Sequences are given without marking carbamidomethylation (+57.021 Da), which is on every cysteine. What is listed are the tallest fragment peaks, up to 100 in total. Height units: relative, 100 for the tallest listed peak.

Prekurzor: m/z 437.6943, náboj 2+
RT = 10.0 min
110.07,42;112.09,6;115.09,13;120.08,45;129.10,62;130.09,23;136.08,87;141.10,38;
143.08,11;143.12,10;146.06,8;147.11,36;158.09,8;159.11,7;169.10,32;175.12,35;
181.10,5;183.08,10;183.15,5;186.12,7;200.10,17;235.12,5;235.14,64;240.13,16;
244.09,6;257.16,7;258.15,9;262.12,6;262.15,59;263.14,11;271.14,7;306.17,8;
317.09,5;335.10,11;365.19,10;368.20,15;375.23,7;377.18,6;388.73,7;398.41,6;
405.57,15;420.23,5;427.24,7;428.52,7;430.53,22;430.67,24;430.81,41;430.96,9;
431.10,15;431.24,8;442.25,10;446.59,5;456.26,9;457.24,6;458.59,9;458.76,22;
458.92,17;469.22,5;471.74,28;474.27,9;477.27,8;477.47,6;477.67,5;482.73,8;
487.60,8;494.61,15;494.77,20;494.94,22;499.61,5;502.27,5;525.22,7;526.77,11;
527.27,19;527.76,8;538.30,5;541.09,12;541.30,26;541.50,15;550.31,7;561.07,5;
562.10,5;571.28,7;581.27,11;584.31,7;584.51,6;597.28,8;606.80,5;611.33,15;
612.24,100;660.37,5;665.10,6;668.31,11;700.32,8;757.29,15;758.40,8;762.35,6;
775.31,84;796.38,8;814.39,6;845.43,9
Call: VYSCSMK
Probability correct: 0.95
PTMs: only the fixed ones | Elemental formula: C36H59N9O12S2 | Theoretical neutral mass: 873.3725 Da | Intensity explained: 32% | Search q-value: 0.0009 | Protein: Leucine-rich PPR motif-containing protein, mitochondrial (Lrpprc, Q6PB66)
Fragment ions:
129.10: y1-H2O
130.09: y1-NH3
136.08: immonium Y
147.11: y1
235.14: a2
263.14: b2
317.09: int SCS-H2O
335.10: int SCS
365.19: y3
525.22: y4
612.24: y5
757.29: y6-H2O
775.31: y6

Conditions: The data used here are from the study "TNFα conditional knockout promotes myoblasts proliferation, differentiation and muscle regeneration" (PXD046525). Derived from Mus musculus. Sample conditions: material: primary myoblasts; genotype: floxed control (Tnf flox); time: 2 days differentiation; extract: cytoplasmic protein fraction. Digest: trypsin. Fragmentation was carried out by HCD, with Orbitrap Exploris 480 as the instrument.